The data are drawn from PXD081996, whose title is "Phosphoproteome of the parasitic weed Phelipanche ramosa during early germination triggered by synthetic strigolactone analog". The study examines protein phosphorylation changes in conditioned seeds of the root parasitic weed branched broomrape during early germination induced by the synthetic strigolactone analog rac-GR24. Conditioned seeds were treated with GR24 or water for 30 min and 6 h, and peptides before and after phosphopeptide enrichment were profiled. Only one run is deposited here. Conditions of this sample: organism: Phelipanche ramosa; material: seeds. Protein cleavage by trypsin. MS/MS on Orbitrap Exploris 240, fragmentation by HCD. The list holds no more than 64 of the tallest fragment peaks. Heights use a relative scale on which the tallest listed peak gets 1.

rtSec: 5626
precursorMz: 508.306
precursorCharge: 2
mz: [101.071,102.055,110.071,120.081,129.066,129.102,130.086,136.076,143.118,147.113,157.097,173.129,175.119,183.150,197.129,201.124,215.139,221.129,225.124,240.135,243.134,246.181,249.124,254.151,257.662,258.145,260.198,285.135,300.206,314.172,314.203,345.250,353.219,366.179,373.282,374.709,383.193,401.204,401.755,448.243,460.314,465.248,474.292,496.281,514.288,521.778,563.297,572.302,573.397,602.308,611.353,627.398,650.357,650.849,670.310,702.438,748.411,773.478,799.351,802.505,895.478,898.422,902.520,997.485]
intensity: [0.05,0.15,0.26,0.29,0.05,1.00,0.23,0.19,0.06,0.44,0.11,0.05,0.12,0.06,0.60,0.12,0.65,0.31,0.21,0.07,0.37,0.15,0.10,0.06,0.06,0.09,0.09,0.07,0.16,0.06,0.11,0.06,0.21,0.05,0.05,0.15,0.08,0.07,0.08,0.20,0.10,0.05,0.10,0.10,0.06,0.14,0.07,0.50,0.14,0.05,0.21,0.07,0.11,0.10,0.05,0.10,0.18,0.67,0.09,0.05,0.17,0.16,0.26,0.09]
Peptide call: IEAELSLLK 50%; alternatively LEAELSLLK 50%
Precursor neutral mass: 1014.597 Da
Peak identities, assuming the first: 129.102 [y1-H2O] | 773.478 [y7] | 215.139 [a2] | 147.113 [y1] | 243.134 [b2] | 902.520 [y8] | 130.086 [y1-NH3] | 225.124 [b2-H2O] | 102.055 [imm. E] | 573.397 [y5] | 702.438 [y6] | 460.314 [y4] | 260.198 [y2] | 401.204 [internal-AELS] | 314.172 [b3] | 373.282 [y3]